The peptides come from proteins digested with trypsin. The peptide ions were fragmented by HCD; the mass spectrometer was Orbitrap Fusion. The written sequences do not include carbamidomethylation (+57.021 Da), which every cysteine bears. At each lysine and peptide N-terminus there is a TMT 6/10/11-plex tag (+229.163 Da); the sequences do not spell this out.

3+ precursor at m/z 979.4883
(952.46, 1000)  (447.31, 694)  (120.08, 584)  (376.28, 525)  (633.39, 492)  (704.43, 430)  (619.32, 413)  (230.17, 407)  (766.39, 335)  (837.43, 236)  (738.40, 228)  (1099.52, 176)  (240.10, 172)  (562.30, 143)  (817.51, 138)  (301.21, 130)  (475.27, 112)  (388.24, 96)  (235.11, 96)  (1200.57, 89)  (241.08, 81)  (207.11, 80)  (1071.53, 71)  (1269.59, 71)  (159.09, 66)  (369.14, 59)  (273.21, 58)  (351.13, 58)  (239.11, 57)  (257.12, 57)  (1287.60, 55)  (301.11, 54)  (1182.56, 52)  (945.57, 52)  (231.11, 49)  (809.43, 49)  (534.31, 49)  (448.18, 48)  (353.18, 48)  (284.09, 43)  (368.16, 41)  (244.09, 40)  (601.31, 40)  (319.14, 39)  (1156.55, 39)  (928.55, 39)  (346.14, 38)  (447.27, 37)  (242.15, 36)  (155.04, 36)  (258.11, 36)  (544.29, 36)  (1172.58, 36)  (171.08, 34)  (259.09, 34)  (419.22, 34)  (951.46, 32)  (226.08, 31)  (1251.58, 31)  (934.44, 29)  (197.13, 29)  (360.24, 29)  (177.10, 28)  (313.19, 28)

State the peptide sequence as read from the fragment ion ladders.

A neutral mass of 2935.443 Da follows from the precursor at m/z 979.4883 with charge 3+.

Here is the y series, read from the C-terminus and starting from water plus a proton (19.018):
y1 376.28: +357.26 = K(+229.16)
y2 447.31: +71.03 = A
y3 633.39: +186.08 = W
y4 704.43: +71.04 = A
y5 817.51: +113.08 = L/I
y6 945.57: +128.06 = Q
What is left from the last y ion to MH+: 1990.88 = a gap that this step does not resolve

We read the b series from the N-terminus, starting from a proton (1.007):
b1 301.21: +300.20 = A with the terminal +229.16
b2 388.24: +87.03 = S
b3 475.27: +87.03 = S
b4 562.30: +87.03 = S
b5 619.32: +57.02 = G
b6 766.39: +147.07 = F
b7 837.43: +71.04 = A
b8 952.46: +115.03 = D
b9 1099.52: +147.06 = F
b10 1200.57: +101.05 = T
b11 1287.60: +87.03 = S

b 1287.60 plus y 945.57 differs from the neutral mass plus two protons by 704.29 = a gap that this step does not resolve

Combined: ASSSGFADFTS[704.29 Da]QLAWAK. These steps give only the mass of each gap. Leu and Ile weigh the same, so both are written L.

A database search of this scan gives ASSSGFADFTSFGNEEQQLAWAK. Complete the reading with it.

- FGNEEQ: calculated 704.277, observed 704.29
The whole peptide comes to 2935.439 Da, against 2935.443 measured.

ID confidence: 0.99
Assignments: y1 = 376.28, y2 = 447.31, y3 = 633.39, y4 = 704.43, y5 = 817.51, y6 = 945.57, b1 = 301.21, b2 = 388.24, b3 = 475.27, b4 = 562.30, b5 = 619.32, b6 = 766.39, b7 = 837.43, b8 = 952.46, b9 = 1099.52, b10 = 1200.57, b11 = 1287.60, y6-NH3 = 928.55, b4-H2O = 544.29, b5-H2O = 601.31, b8-H2O = 934.44, b10-H2O = 1182.56, b11-H2O = 1269.59, a1 = 273.21, a2 = 360.24, a3 = 447.27, a4 = 534.31, a6 = 738.40, a7 = 809.43, a9 = 1071.53, a10 = 1172.58, int SF-CO = 207.11, int NE-H2O = 226.08, int SF = 235.11, int EQ-H2O = 240.10, int EE-H2O = 241.08, int QL = 242.15, int NE = 244.09, int QQ = 257.12, int EQ = 258.11, int EE = 259.09, int GNE = 301.11, int QLA = 313.19, int FGN = 319.14, int FGNE = 448.18, immonium F = 120.08, immonium W = 159.09, whole tag = 230.17